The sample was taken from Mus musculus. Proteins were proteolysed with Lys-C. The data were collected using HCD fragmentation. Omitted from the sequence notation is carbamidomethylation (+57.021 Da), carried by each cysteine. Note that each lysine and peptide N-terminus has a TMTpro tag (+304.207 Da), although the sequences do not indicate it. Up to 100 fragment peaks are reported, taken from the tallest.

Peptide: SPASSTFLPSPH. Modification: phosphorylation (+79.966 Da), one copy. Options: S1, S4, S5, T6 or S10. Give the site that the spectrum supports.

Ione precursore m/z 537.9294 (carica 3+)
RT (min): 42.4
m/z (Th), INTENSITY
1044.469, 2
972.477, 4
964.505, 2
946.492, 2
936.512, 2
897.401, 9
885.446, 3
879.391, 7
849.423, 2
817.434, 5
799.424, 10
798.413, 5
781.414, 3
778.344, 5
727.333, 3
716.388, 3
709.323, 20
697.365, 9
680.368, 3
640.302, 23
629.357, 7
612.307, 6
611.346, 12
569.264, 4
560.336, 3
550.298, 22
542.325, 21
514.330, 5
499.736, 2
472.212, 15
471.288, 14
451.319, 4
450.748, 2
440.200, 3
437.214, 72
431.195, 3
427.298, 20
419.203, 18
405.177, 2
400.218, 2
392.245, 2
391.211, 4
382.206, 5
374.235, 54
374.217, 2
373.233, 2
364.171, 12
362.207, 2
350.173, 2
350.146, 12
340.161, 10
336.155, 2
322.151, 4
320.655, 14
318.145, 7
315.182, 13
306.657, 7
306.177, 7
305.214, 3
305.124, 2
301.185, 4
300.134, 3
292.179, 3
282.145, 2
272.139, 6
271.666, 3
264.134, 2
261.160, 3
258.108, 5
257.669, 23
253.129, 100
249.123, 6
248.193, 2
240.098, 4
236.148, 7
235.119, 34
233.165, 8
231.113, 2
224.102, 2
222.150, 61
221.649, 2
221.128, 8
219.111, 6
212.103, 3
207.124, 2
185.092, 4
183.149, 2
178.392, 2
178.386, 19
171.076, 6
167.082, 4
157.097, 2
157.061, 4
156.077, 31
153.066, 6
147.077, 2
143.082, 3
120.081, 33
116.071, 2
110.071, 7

There is a fit between b(1) at 472.212, b(3) at 640.302 and y(9) at 972.477 and S1, and none between b(1) at 472.212, b(3) at 640.302 and y(9) at 972.477 and S4. The fragment evidence, b(1) at 472.212, b(3) at 640.302 and y(9) at 972.477, agrees with S1 but not with S5. On the basis of b(1) at 472.212, b(3) at 640.302 and y(7) at 798.413, the site that fits is S1, not T6. S[Phospho]PASSTFLPSPH, with S1 as the site.

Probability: 99%
Peaks accounted for:
y(1): 156.08
y(2): 253.13
y(3): 340.16
y(4): 437.21
y(4)^2+: 219.11
y(5): 550.30
y(6): 697.37
y(7): 798.41
y(8): 885.45
y(9): 972.48
b(1): 472.21
b(2): 569.26
b(3): 640.30
b(4): 727.33
y(2)-H2O: 235.12
y(3)-H2O: 322.15
y(4)-H2O: 419.20
b(2)-H3PO4: 471.29
b(3)-H3PO4: 542.33
b(4)-H3PO4: 629.36
b(4)-H2O: 709.32
b(5)-H3PO4: 716.39
b(6)-H3PO4: 817.43
b(6)-H2O: 897.40
b(7)-H3PO4: 964.51
b(7)-H2O: 1044.47
a(3): 612.31
internal PS-CO: 157.10
internal PS-H2O: 167.08
internal PS: 185.09
internal TF-CO: 221.13
internal TF-H2O: 231.11
internal FL-CO: 233.17
internal TF: 249.12
internal FL: 261.16
internal PSP-H2O: 264.13
internal PSP: 282.15
internal STF-H2O: 318.15
internal STF: 336.16
internal TFL: 362.21
immonium H: 110.07
immonium F: 120.08
cleaved tag: 305.21